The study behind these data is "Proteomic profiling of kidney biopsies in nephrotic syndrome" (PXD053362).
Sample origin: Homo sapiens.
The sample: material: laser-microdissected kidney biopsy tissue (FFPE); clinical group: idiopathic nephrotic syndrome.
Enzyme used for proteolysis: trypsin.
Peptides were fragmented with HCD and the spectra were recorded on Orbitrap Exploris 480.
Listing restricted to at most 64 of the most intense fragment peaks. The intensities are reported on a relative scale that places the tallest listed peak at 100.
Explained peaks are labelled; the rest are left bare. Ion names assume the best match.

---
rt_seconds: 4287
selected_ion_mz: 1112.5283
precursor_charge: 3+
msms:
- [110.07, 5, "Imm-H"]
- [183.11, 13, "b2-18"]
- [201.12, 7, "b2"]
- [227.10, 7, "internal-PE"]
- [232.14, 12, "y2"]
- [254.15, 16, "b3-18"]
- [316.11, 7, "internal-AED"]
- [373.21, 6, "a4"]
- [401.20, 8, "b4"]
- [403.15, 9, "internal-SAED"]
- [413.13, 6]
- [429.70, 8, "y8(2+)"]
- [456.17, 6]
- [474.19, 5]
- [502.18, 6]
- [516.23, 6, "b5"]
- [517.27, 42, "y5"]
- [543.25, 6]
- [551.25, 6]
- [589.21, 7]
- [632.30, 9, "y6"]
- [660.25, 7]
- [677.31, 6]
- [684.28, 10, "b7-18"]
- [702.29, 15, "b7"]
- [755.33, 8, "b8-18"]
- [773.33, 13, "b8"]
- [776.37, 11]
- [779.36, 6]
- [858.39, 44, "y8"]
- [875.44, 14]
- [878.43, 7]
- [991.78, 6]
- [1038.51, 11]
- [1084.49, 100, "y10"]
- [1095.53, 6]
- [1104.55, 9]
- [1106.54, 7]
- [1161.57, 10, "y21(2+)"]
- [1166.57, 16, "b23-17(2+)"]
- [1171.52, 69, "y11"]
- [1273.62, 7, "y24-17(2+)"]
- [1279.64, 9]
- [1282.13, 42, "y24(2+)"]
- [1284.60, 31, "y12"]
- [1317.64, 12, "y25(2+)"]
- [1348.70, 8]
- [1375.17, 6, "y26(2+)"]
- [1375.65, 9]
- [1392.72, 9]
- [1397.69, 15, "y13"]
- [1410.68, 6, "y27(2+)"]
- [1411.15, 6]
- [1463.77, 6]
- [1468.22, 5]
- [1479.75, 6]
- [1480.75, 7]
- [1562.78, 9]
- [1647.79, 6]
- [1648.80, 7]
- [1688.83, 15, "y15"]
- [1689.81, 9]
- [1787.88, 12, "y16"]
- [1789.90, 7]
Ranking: {"LSAEDADAPGSPNSHVVYQLLSPEPEDGVEGR": "confident, 99%"}
Modified residues: none | Intensity explained: 71% | Bond coverage: 17 of 31 | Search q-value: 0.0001 | Taxon: Homo sapiens | Observed mass: 3334.563 Da | Order not fixed by the main ion series: L1-S2, A3-E4, P9-S11, P12-V16, Y18-Q19, P23-E24, P25-E26, G28-E30, G31-R32